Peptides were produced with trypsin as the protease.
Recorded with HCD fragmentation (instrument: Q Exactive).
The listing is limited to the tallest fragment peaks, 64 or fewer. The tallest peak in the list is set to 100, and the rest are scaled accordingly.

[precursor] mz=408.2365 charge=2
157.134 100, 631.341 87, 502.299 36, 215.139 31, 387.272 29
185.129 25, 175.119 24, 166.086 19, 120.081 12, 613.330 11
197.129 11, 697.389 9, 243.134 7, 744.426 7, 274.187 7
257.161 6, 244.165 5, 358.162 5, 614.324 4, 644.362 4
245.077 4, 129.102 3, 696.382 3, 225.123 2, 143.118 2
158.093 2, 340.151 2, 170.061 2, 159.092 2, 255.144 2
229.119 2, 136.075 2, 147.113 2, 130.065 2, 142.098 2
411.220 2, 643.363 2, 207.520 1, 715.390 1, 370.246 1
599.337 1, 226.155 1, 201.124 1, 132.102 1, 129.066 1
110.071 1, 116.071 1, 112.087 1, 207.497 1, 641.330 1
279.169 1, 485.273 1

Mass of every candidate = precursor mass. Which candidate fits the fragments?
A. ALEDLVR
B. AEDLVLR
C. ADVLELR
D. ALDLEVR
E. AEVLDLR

A: ALEDLVR. A count of matched b and y ions gives 7 for A, 3 for B, 2 for C, 5 for D and 2 for E.

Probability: 99%
Fragment ions:
y(1)	175.119
y(2)	274.187
y(3)	387.272
y(4)	502.299
y(5)	631.341
y(6)	744.426
b(2)	185.129
y(1)-NH3	158.093
y(2)-NH3	257.161
y(3)-NH3	370.246
y(4)-NH3	485.273
y(5)-H2O	613.330
a(2)	157.134
DL-CO internal	201.124
LE-CO internal	215.139
LE-H2O internal	225.123
DL internal	229.119
LE internal	243.134
ED internal	245.077
LED-H2O internal	340.151
LED internal	358.162
R-NH3 immonium	112.087